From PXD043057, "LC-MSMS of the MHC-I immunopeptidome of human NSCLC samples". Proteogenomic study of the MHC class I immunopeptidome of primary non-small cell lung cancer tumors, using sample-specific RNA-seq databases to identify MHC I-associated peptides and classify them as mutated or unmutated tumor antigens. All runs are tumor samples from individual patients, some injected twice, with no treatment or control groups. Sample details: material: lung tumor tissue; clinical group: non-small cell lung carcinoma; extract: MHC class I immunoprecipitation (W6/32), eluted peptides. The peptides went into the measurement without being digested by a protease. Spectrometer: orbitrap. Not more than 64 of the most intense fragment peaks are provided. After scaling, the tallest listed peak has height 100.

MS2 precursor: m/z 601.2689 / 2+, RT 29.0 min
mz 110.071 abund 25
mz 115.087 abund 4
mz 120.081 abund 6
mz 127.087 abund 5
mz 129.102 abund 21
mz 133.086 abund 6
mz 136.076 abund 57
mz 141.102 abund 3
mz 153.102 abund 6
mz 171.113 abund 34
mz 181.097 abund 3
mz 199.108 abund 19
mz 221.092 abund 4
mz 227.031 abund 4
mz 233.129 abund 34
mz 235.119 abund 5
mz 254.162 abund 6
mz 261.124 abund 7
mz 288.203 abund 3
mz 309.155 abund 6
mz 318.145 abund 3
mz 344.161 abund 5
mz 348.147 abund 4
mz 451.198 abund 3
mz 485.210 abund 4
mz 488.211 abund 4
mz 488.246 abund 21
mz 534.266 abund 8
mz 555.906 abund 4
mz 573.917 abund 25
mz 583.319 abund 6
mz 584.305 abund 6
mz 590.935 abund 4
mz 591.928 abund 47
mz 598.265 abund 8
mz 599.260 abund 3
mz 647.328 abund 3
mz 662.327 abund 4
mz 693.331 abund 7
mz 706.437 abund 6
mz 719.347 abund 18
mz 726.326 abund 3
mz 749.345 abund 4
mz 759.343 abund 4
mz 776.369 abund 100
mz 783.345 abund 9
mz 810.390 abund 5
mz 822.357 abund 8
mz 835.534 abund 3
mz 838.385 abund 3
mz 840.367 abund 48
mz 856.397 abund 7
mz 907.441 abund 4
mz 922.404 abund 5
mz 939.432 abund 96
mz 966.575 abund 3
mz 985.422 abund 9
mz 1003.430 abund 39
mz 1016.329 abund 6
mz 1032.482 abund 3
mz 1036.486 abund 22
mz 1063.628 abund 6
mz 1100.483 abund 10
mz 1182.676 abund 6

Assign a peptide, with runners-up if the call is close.
  TPYGGQFERM[Oxidation] (near certain)

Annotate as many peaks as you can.
* 776.369 = y7-CH4SO
* 939.432 = y8-CH4SO
* 136.076 = Y immonium
* 840.367 = y7
* 1003.430 = y8
* 171.113 = a2
* 1036.486 = b9
* 199.108 = b2
* 719.347 = y6-CH4SO
* 1100.483 = y9
* 783.345 = y6
* 985.422 = y8-H2O
* 598.265 = y4
* 822.357 = y7-H2O
* 534.266 = y4-CH4SO
* 120.081 = F immonium
* 344.161 = b3-H2O
* 662.327 = y5-CH4SO
* 181.097 = b2-H2O
* 451.198 = y3
* 318.145 = int(PYG)
* 726.326 = y5